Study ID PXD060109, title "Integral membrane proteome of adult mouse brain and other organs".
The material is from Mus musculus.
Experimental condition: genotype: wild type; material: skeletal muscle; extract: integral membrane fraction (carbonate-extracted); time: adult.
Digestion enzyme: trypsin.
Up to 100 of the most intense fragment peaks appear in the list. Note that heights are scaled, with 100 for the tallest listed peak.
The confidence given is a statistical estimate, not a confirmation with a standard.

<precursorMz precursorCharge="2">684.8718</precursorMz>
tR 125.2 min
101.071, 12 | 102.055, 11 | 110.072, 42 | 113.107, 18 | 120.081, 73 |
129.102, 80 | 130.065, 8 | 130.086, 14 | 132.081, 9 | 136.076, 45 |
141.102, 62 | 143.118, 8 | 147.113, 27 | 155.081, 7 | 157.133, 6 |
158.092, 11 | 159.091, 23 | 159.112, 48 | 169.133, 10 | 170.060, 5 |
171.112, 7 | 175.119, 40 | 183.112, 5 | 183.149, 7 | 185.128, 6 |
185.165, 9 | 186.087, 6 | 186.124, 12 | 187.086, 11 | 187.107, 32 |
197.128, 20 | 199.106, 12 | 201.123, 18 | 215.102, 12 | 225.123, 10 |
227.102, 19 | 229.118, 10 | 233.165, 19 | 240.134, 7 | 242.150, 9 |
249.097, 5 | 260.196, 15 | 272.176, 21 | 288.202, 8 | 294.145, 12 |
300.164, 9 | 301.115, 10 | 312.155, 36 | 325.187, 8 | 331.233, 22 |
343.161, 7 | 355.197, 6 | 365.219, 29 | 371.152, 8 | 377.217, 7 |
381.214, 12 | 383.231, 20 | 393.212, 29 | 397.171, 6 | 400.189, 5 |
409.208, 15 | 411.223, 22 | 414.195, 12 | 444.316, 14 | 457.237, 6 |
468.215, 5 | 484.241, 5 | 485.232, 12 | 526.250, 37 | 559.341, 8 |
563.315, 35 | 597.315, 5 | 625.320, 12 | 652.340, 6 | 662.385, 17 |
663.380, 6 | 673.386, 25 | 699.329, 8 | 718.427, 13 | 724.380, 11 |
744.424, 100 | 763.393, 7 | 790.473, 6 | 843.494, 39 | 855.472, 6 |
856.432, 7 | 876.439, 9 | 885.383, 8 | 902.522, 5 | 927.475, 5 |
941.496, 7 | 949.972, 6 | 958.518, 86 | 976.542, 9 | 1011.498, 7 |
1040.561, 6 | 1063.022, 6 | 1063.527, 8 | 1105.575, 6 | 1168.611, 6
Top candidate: (pyro)-QISVDVANDLALK (confidence 99%)
PTMs: cyclisation to pyroglutamate on the N-terminus | Elemental formula: C60H101N15O21 | Order not fixed by the main ion series: Q1-I2
Labelled peaks:
147.11 → y(1)
260.20 → y(2)
331.23 → y(3)
444.32 → y(4)
559.34 → y(5)
673.39 → y(6)
744.42 → y(7)
843.49 → y(8)
958.52 → y(9)
225.12 → b(2)
312.16 → b(3)
411.22 → b(4)
526.25 → b(5)
625.32 → b(6)
129.10 → y(1)-H2O
130.09 → y(1)-NH3
941.50 → y(9)-NH3
1040.56 → y(10)-NH3
294.15 → b(3)-H2O
393.21 → b(4)-H2O
197.13 → a(2)
383.23 → a(4)
301.12 → int AND
343.16 → int NDL
414.20 → int ANDL
101.07 → immonium Q